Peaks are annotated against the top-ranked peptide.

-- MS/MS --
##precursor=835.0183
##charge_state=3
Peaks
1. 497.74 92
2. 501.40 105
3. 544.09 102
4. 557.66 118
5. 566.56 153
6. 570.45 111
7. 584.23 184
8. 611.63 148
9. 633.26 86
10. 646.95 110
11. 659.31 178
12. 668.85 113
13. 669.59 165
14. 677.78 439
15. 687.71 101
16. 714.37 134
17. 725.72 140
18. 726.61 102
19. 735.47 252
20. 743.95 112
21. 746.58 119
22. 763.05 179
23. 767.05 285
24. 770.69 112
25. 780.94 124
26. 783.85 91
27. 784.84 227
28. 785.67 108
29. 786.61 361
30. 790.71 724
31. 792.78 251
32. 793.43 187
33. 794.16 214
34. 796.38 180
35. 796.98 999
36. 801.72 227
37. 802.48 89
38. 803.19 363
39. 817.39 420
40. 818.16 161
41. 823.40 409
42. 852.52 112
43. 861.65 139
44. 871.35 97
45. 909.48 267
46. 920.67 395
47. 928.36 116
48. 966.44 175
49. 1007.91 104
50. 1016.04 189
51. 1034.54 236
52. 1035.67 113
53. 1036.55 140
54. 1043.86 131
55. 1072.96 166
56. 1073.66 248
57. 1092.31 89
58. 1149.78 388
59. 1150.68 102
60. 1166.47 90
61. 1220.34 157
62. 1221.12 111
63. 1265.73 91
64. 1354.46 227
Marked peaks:
* 746.58 = y6
* 920.67 = y8
* 1034.54 = y9
* 1149.78 = y10
* 1072.96 = y20(2+)
* 735.47 = b15(2+)
* 677.78 = b14(2+) or y19(3+)
* 792.78 = b16(2+) or y22(3+)
* 1035.67 = y9+i
* 1150.68 = y10+i
Peptide call: AGTEN[+0.9840]GRPSS[+79.9663]SSAAN[+0.9840]NSSSDQIQR
Estimated probability: 0.35
Runners-up: AGTEN[+0.9840]GRPSSS[+79.9663]SAAN[+0.9840]NSSSDQIQR [0.30]; AGTEN[+0.9840]GRPSSSS[+79.9663]AAN[+0.9840]NSSSDQIQR [0.15]; AGTEN[+0.9840]GRPS[+79.9663]SSSAAN[+0.9840]NSSSDQIQR [0.10]
Protein: Topless-related protein 2 (TPR2, Q9LRZ0)
Organism: Arabidopsis thaliana
Neutral mass: 2502.033 Da

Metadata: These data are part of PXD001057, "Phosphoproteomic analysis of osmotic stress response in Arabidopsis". Taxon: Arabidopsis thaliana. Sample conditions: strain: Columbia-0; genotype: wild type; time: 10 d growth, 5 min treatment; medium: modified Murashige and Skoog liquid medium with 1% sucrose; extract: soluble fraction, phosphopeptides enriched by TiO2; fraction: SCX fraction 8. The instrument was LTQ Orbitrap. The fragment scans are low resolution (about ±0.5 m/z).